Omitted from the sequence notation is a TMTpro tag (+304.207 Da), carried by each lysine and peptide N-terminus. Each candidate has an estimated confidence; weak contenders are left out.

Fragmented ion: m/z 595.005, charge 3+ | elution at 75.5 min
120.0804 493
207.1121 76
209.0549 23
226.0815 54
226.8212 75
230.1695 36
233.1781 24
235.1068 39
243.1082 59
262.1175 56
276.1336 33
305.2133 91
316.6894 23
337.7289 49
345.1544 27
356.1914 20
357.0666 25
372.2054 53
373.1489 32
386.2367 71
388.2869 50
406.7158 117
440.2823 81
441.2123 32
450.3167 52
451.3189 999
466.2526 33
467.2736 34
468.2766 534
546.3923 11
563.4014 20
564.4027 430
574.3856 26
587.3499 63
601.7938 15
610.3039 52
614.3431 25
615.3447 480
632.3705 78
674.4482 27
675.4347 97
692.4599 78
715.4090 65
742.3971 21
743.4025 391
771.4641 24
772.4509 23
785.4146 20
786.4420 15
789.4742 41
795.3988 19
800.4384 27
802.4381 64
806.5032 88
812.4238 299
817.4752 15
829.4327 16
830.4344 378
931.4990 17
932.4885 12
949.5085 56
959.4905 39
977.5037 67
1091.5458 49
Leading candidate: YFQSFNQLK, probability 0.99
Elemental formula: C72[13C]14H129N15[15N]4O21; Matched intensity: 81%; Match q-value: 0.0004; Species: Bdellovibrio bacteriovorus
Explained peaks:
120.0804 493 imm(F)
207.1121 76 internal-SF-CO
209.0549 23 n/a
226.0815 54 n/a
226.8212 75 n/a
230.1695 36 n/a
233.1781 24 n/a
235.1068 39 internal-SF
243.1082 59 internal-NQ
262.1175 56 internal-FN
276.1336 33 internal-FQ
305.2133 91 cleaved tag
316.6894 23 n/a
337.7289 49 n/a
345.1544 27 n/a
356.1914 20 internal-NQL
357.0666 25 n/a
372.2054 53 n/a
373.1489 32 n/a
386.2367 71 n/a
388.2869 50 n/a
406.7158 117 n/a
440.2823 81 a1
441.2123 32 n/a
450.3167 52 n/a
451.3189 999 y1
466.2526 33 n/a
467.2736 34 n/a
468.2766 534 b1
546.3923 11 y2-H2O
563.4014 20 n/a
564.4027 430 y2
574.3856 26 n/a
587.3499 63 a2
601.7938 15 n/a
610.3039 52 n/a
614.3431 25 n/a
615.3447 480 b2
632.3705 78 n/a
674.4482 27 y3-H2O
675.4347 97 y3-NH3
692.4599 78 y3
715.4090 65 a3
742.3971 21 n/a
743.4025 391 b3
771.4641 24 n/a
772.4509 23 n/a
785.4146 20 n/a
786.4420 15 n/a
789.4742 41 y4-NH3
795.3988 19 n/a
800.4384 27 n/a
802.4381 64 a4
806.5032 88 y4
812.4238 299 b4-H2O
817.4752 15 n/a
829.4327 16 n/a
830.4344 378 b4
931.4990 17 n/a
932.4885 12 n/a
949.5085 56 a5
959.4905 39 b5-H2O
977.5037 67 b5
1091.5458 49 b6

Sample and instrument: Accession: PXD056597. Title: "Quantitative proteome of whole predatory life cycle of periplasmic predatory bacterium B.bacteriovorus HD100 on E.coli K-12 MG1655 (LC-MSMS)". The sample was obtained from Bdellovibrio bacteriovorus HD100. Sample details: strain: HD100 and K-12 MG1655; material: cell pellet; genotype: wild type; medium: Ca/HEPES buffer. The digestion used trypsin. MS used: Orbitrap Fusion Lumos.